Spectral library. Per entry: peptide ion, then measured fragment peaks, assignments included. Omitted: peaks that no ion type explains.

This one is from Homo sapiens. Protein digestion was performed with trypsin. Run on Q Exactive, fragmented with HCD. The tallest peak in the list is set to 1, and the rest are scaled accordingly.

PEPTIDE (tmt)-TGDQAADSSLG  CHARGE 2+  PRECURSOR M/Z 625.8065
m/z = 173.128 | rel = 0.126 | annotation = int. SL-CO;
m/z = 187.071 | rel = 0.050 | annotation = int. AD;
m/z = 189.123 | rel = 0.106 | annotation = y2+;
m/z = 201.123 | rel = 0.030 | annotation = int. SL;
m/z = 230.170 | rel = 0.392 | annotation = cleaved tag;
m/z = 258.109 | rel = 0.075 | annotation = int. AAD;
m/z = 331.218 | rel = 0.042 | annotation = b1+;
m/z = 388.238 | rel = 0.038 | annotation = b2+;
m/z = 503.266 | rel = 0.696 | annotation = b3+;
m/z = 603.328 | rel = 0.081 | annotation = a4+;
m/z = 613.316 | rel = 0.027 | annotation = b4-H2O+;
m/z = 631.325 | rel = 1.000 | annotation = b4+;
m/z = 674.367 | rel = 0.136 | annotation = a5+;
m/z = 685.335 | rel = 0.106 | annotation = b5-NH3+;
m/z = 702.362 | rel = 0.722 | annotation = b5+;
m/z = 745.399 | rel = 0.070 | annotation = a6+;
m/z = 756.373 | rel = 0.031 | annotation = b6-NH3+;
m/z = 773.398 | rel = 0.239 | annotation = b6+;
m/z = 888.424 | rel = 0.336 | annotation = b7+;
m/z = 957.447 | rel = 0.047 | annotation = b8-H2O+;
m/z = 975.461 | rel = 0.047 | annotation = b8+;
m/z = 1034.498 | rel = 0.036 | annotation = a9+;
m/z = 1044.479 | rel = 0.324 | annotation = b9-H2O+;
m/z = 1062.485 | rel = 0.034 | annotation = b9+
Probability correct: 99%

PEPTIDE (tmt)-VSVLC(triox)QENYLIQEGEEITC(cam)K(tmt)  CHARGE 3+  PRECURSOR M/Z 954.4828
m/z = 136.076 | rel = 0.344 | annotation = imm Y;
m/z = 187.071 | rel = 0.121 | annotation = int. EG;
m/z = 230.170 | rel = 0.400 | annotation = cleaved tag;
m/z = 242.150 | rel = 0.041 | annotation = int. IQ;
m/z = 244.093 | rel = 0.026 | annotation = int. EN;
m/z = 258.109 | rel = 0.122 | annotation = int. QE;
m/z = 298.103 | rel = 0.096 | annotation = int. EGE-H2O;
m/z = 301.244 | rel = 0.126 | annotation = a1+;
m/z = 315.130 | rel = 0.026 | annotation = int. QEG;
m/z = 316.114 | rel = 0.033 | annotation = int. EGE;
m/z = 329.239 | rel = 0.457 | annotation = b1+;
m/z = 376.276 | rel = 0.412 | annotation = y1+;
m/z = 416.271 | rel = 0.334 | annotation = b2+;
m/z = 487.346 | rel = 0.111 | annotation = a3+;
m/z = 497.331 | rel = 0.135 | annotation = b3-H2O+;
m/z = 515.339 | rel = 0.657 | annotation = b3+;
m/z = 535.216 | rel = 0.028 | annotation = int. QENY;
m/z = 536.307 | rel = 0.448 | annotation = y2+;
m/z = 628.424 | rel = 1.000 | annotation = b4+;
m/z = 637.354 | rel = 0.717 | annotation = y3+;
m/z = 750.440 | rel = 0.172 | annotation = y4+;
m/z = 779.416 | rel = 0.026 | annotation = b5+;
m/z = 861.466 | rel = 0.028 | annotation = y5-H2O+;
m/z = 879.479 | rel = 0.198 | annotation = y5+;
m/z = 907.475 | rel = 0.164 | annotation = b6+;
m/z = 1036.520 | rel = 0.105 | annotation = b7+;
m/z = 1065.546 | rel = 0.268 | annotation = y7+;
m/z = 1150.555 | rel = 0.039 | annotation = b8+;
m/z = 1176.580 | rel = 0.028 | annotation = y8-H2O+;
m/z = 1194.587 | rel = 0.092 | annotation = y8+;
m/z = 1305.612 | rel = 0.080 | annotation = y9-NH3+;
m/z = 1313.623 | rel = 0.097 | annotation = b9+;
m/z = 1322.647 | rel = 0.098 | annotation = y9+;
m/z = 1435.726 | rel = 0.030 | annotation = y10+
Probability correct: 90%